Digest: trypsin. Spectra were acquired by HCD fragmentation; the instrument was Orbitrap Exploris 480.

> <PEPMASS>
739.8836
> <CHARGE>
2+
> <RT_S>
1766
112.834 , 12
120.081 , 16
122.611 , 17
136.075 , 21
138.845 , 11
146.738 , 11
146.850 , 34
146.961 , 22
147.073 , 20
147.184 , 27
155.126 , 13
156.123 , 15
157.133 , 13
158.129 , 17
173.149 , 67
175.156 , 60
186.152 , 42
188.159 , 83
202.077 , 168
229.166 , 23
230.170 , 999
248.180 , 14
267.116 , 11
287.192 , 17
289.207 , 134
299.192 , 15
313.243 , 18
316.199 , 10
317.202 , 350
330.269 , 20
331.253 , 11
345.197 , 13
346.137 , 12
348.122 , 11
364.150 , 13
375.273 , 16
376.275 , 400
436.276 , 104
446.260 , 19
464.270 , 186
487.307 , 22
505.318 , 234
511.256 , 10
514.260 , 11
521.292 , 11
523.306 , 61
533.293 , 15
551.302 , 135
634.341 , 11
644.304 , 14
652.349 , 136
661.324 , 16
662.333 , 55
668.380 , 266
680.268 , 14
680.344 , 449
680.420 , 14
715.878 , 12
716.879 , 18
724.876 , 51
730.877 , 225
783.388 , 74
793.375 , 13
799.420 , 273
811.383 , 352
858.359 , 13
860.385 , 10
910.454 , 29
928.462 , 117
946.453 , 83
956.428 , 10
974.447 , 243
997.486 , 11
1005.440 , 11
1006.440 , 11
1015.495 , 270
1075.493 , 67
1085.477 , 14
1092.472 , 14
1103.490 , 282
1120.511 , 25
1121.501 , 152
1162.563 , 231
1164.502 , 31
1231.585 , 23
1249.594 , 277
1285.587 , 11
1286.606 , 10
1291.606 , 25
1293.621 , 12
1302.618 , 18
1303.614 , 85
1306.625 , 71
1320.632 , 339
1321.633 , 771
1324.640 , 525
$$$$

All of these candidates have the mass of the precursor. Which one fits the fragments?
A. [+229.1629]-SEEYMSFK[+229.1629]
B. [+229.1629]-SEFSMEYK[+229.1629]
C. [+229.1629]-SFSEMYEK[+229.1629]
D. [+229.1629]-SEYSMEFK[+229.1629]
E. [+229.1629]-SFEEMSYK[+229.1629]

C

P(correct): 0.99
Peaks accounted for:
- imm F, 120.081
- imm Y, 136.075
- tag ion, 230.170
- a1, 289.207
- b1, 317.202
- int. FSE-H2O, 346.137
- int. SEM, 348.122
- int. FSE, 364.150
- y1, 376.275
- a2, 436.276
- b2-H2O, 446.260
- b2, 464.270
- y2-H2O, 487.307
- y2, 505.318
- a3, 523.306
- b3-H2O, 533.293
- b3, 551.302
- a4, 652.349
- b4-H2O, 662.333
- y3, 668.380
- b4, 680.344
- parent-H2O^2, 730.877
- a5, 783.388
- b5-H2O, 793.375
- y4, 799.420
- b5, 811.383
- y5-H2O, 910.454
- y5, 928.462
- a6, 946.453
- b6-H2O, 956.428
- b6, 974.447
- y6-H2O, 997.486
- y6, 1015.495
- a7, 1075.493
- b7-H2O, 1085.477
- b7, 1103.490
- y7, 1162.563